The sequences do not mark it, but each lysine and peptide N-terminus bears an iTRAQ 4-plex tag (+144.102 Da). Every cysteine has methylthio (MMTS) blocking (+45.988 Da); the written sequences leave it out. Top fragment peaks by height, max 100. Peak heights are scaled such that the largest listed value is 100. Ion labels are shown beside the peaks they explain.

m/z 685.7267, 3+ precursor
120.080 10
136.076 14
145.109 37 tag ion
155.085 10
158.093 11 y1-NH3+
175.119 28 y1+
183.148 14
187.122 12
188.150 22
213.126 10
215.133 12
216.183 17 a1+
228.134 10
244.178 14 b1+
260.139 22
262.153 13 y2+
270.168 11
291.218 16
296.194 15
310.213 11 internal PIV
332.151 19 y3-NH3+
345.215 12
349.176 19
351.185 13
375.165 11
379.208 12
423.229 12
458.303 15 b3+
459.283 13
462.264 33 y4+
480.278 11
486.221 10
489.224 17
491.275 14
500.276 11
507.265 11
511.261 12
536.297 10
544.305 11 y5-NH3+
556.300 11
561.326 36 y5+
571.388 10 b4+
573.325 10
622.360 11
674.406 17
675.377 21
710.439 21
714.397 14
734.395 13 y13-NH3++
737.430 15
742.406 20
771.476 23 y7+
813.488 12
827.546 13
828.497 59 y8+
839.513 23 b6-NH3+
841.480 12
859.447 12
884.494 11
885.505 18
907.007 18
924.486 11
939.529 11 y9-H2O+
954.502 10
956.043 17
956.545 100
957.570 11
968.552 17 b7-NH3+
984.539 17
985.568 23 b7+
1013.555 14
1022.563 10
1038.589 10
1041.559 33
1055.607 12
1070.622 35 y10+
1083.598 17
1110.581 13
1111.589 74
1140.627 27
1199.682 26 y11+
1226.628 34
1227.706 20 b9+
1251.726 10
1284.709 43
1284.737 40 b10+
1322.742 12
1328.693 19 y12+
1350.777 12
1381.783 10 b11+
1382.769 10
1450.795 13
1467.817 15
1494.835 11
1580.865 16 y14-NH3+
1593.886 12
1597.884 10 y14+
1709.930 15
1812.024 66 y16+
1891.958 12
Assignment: VTIIREELEGPIVISSR
Chance of being right: 99%
Not ruled out: none close
Mods: only the fixed ones; Calculated monoisotopic mass: 2054.1857 Da; Precursor error: -13.4 ppm; Matched intensity: 36%; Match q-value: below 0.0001; Source protein: Uncharacterized protein (DN052_08650, A0A2W1KMI9)

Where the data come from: The biological material was derived from Acidithiobacillus ferrooxidans ATCC 53993. Digested with trypsin. The data come from TripleTOF 5600.